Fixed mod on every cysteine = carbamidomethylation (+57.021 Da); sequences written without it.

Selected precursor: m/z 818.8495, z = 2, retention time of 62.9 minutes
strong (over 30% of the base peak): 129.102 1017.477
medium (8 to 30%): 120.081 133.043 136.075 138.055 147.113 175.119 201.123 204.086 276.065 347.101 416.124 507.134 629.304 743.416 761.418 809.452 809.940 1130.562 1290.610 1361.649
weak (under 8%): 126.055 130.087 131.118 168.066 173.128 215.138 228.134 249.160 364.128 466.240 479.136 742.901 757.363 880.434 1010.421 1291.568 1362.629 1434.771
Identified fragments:
ion	m/z
y1	175.119
y4	466.240
y5	629.304
y6	757.363
y8	1017.477
y9	1130.562
b2	276.065
b3	347.101
b4	507.134
a1	133.043
a4	479.136
F immonium	120.081
Y immonium	136.075
Leading candidate: CDACLPYQYGFSR - confident, 99%
PTMs: only the fixed ones
Calculated monoisotopic mass: 1635.6810 Da
Precursor mass error: +2.1 ppm
Intensity explained: 52%
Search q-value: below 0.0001
Taxon: Nasonia vitripennis
Order not shown by the fragments: C1-D2, P6-Y7, G10-S12

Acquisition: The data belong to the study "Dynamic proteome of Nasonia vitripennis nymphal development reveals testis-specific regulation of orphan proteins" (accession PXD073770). The sample material stems from Nasonia vitripennis. The sample was digested using trypsin. MS used: Q Exactive HF.